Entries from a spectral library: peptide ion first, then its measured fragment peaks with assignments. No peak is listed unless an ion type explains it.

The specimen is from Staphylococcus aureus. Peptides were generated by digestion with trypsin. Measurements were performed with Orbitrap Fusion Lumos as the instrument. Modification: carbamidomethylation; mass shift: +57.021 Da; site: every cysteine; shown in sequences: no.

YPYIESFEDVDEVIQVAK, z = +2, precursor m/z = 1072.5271
120.081 | 12 imm F / 129.102 | 8 y1-18 / 136.075 | 61 imm Y / 147.113 | 16 y1 / 218.150 | 17 y2 / 233.128 | 57 a2
242.150 | 21 int. IQ / 261.123 | 100 b2 / 317.219 | 13 y3 / 374.210 | 13 int. PYI / 424.186 | 55 b3 / 445.278 | 36 y4
503.248 | 30 int. PYIE / 509.277 | 24 a4 / 537.269 | 24 b4 / 558.359 | 38 y5 / 666.320 | 23 b5 / 786.477 | 18 y7
901.516 | 25 y8 / 1144.497 | 44 b9 / 1243.534 | 21 b10 / 1478.733 | 47 y13 / 1487.622 | 31 b12 / 1607.760 | 53 y14
Probability correct: 98%

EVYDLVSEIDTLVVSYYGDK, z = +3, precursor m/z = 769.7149
129.102 | 9 y1-18 / 136.075 | 33 imm Y / 201.123 | 34 a2 / 229.118 | 21 b2 / 314.146 | 15 y5-18^2+ / 319.161 | 19 y3
482.225 | 36 y4 / 489.197 | 28 b4-18 / 507.211 | 14 b4 / 602.279 | 11 b5-18 / 620.291 | 16 b5 / 645.289 | 31 y5
701.353 | 12 b6-18 / 719.368 | 18 b6 / 732.322 | 79 y6 / 831.389 | 100 y7 / 930.459 | 83 y8 / 935.435 | 12 b8
1048.514 | 9 b9 / 1144.597 | 9 y10 / 1259.635 | 11 y11
Probability correct: 99%